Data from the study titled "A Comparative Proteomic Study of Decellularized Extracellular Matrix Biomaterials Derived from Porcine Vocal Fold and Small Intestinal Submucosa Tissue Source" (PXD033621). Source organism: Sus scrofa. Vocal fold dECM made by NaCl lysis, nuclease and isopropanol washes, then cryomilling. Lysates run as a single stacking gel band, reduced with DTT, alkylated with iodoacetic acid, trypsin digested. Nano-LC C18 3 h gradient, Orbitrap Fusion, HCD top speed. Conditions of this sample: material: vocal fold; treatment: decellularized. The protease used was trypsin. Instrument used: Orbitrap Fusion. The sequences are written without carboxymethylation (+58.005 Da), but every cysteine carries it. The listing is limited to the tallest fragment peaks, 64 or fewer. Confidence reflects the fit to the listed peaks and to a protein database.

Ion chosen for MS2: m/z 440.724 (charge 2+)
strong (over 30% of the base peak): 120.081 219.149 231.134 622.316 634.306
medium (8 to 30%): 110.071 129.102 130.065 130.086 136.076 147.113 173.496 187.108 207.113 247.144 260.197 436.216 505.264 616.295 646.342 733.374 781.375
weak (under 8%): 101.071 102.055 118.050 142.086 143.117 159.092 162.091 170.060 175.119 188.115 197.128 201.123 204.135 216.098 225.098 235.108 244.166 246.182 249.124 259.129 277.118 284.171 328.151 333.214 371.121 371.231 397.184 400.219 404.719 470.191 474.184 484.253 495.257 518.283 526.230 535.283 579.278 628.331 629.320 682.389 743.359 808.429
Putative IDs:
1. VFEGDSVK (very high)
Modifications: none | Chemical formula: C39H61N9O14 | Theoretical neutral mass: 879.4338 Da | Intensity explained: 47% | Bond coverage: 6 of 7 | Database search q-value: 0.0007 | Measured neutral mass: 879.433 Da | Order not fixed by the main ion series: G4-D5
Matched peaks:
mz,ion
147.113,y1
246.182,y2
333.214,y3
505.264,y5
634.306,y6
781.375,y7
247.144,b2
129.102,y1-H2O
130.086,y1-NH3
616.295,y6-H2O
219.149,a2
187.108,SV internal
249.124,FE-CO internal
277.118,FE internal
102.055,Imm-E
120.081,Imm-F